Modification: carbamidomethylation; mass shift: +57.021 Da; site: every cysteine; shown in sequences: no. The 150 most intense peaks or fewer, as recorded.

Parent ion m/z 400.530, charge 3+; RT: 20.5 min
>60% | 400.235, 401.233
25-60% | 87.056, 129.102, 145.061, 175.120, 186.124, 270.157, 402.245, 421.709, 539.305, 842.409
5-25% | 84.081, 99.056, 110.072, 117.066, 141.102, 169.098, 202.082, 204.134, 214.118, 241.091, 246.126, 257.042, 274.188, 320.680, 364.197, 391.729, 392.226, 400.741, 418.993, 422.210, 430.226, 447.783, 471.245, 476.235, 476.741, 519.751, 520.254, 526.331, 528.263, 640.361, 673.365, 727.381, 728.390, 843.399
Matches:
1) GSNVDSTHQVR: near certain
Modifications: none
Molecular formula: C47H78N18O19
Matched intensity: 53%
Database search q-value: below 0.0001
Protein: Putative zinc metalloprotease PA3649 (PA3649, Q9HXY3)
Position in protein: 186-196
Neutral mass: 1198.568 Da
Residues whose order the peaks leave open: G1-S2
Peak labels: immonium N 87.056 | immonium H 110.072 | a2 117.066 | b2 145.061 | y1 175.120 | NV-CO internal 186.124 | SN internal 202.082 | NV internal 214.118 | b3-H2O 241.091 | y4++ 270.157 | y2 274.188 | y5++ 320.680 | y6++ 364.197 | y3 402.245 | y7++ 421.709 | y7++ M+1 422.210 | y8++ 471.245 | y9-NH3++ 519.751 | y9-NH3++ M+1 520.254 | y9++ 528.263 | y4 539.305 | y5 640.361 | y6 727.381 | y6 M+1 728.390 | y7 842.409

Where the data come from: Derived from Pseudomonas aeruginosa PAO1. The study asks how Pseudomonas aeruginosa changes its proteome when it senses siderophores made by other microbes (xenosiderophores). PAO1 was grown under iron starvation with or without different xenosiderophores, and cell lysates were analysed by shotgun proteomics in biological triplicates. Conditions of this sample: strain: PAO1; material: cell lysate; medium: iron-starvation medium. Digestion enzyme: trypsin. Data acquired on Q Exactive.